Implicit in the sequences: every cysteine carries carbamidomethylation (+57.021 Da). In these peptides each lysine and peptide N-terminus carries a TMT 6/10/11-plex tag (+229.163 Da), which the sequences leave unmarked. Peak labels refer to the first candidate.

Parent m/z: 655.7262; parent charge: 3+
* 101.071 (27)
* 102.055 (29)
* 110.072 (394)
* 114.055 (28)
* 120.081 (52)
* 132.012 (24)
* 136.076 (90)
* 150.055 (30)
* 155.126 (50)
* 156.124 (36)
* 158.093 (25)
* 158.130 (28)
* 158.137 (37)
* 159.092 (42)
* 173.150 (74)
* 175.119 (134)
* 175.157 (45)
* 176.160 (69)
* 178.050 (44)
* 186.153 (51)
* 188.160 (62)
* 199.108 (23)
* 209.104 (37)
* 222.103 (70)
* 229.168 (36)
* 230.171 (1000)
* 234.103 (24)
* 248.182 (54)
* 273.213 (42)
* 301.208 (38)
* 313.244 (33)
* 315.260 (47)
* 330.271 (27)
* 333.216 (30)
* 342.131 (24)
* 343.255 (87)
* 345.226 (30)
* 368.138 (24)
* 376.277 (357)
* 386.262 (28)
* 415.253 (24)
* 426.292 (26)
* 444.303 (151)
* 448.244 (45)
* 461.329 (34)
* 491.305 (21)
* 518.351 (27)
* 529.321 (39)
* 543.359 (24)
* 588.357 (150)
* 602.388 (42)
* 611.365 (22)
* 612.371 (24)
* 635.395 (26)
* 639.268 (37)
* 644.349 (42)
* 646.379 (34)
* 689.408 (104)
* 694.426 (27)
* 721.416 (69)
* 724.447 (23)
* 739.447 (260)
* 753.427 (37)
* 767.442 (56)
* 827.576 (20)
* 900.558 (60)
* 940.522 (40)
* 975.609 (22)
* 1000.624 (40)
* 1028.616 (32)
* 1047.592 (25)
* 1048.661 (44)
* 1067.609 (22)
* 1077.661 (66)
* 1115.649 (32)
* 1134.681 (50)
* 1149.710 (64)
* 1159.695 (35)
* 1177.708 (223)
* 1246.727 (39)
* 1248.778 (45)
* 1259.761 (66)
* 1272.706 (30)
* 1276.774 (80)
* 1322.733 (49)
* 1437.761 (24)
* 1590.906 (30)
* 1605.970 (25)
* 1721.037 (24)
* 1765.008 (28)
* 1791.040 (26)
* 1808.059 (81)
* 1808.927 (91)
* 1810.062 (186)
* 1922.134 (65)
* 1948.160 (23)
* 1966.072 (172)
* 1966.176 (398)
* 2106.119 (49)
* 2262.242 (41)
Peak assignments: 376.277 -> y1 | 491.305 -> y2 | 588.357 -> y3 | 689.408 -> y4 | 1047.592 -> y8 | 448.244 -> b2 | 975.609 -> b5 | 1177.708 -> b7 | 1276.774 -> b8 | 1159.695 -> b7-H2O | 333.216 -> a1 | 1149.710 -> a7 | 1248.778 -> a8 | 230.171 -> intact tag
What it could be:
1. MSLKGTTVTPDK (very strong)
Mods: only the fixed ones | Chemical formula: C78[13C]12H156N17[15N]3O25S | Calculated mass: 1964.1585 Da | Explained intensity: 31% | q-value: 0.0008 | Source protein: Proteasomal ubiquitin receptor ADRM1 (ADRM1, Q16186)

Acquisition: Species sampled: Homo sapiens. Enzymatic digestion was performed using trypsin. Mass spectrometer used: Q Exactive HF-X. Charge deconvolution was applied to those fragments whose charge was readable.